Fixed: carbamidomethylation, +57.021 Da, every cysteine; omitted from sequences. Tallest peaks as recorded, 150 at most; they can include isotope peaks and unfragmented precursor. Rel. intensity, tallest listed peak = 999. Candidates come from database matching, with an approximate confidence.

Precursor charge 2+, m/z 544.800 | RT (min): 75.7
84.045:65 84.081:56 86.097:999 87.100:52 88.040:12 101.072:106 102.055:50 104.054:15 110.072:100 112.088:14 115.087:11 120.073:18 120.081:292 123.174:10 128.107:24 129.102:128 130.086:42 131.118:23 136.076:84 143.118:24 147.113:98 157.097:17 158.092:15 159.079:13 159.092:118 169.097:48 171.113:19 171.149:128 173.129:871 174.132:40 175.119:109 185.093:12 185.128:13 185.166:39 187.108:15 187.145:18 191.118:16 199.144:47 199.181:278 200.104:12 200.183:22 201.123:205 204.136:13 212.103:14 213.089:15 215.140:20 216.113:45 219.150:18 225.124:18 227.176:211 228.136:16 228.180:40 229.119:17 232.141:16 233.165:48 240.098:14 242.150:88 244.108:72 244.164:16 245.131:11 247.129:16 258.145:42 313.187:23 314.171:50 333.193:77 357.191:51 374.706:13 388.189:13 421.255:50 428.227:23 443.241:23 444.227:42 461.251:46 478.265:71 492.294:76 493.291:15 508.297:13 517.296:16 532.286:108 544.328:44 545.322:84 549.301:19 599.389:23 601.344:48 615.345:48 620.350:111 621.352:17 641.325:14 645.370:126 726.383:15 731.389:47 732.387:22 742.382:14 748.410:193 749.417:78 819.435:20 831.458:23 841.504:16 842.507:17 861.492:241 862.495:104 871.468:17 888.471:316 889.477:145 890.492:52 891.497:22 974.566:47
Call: TVGWIAQWK
Estimated confidence: 0.99
Other contenders: none
Formula: C53H77N13O12 | Calculated mass: 1087.5815 Da | Intensity explained: 52% | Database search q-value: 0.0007 | Neutral mass: 1087.585 Da | Order not fixed by the main ion series: T1-V2
Identified fragments:
ion	m/z
y1 +K	147.113
y2 +W	333.193
y3 +Q	461.251
y4 +A	532.286
y5 +I	645.370
y6 +W	831.458
y7 +G	888.471
b2 +TV	201.123
b3 +G	258.145
b4 +W	444.227
y1-H2O	129.102
y1-NH3	130.086
y3-H2O	443.241
a2	173.129
int. VG	157.097
int. IA	185.128
int. AQ	200.104
int. GW-CO	216.113
int. GW	244.108
int. IAQ	313.187
int. GWI	357.191
int. GWIA	428.227
imm(Q-NH3)	84.045
imm(K-NH3)	84.081
imm(L/I)	86.097
imm(Q)	101.072
imm(W)	159.092
imm(L/I) iso1	87.100
a2 iso1	174.132
y7 iso1	889.477
Probable co-eluting peptide: ILIQQGLFR/2 at m/z 544.33, with y1 175.119, b2 227.176, y4 492.294, y5 620.350, y6 748.410, y7 861.492

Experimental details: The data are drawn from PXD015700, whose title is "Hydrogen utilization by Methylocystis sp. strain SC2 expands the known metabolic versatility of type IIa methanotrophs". The sample under study is from Methylocystis hydrogenophila. Sample conditions: strain: SC2; material: cells. Proteins were subjected to digestion with trypsin. Measured on Q Exactive.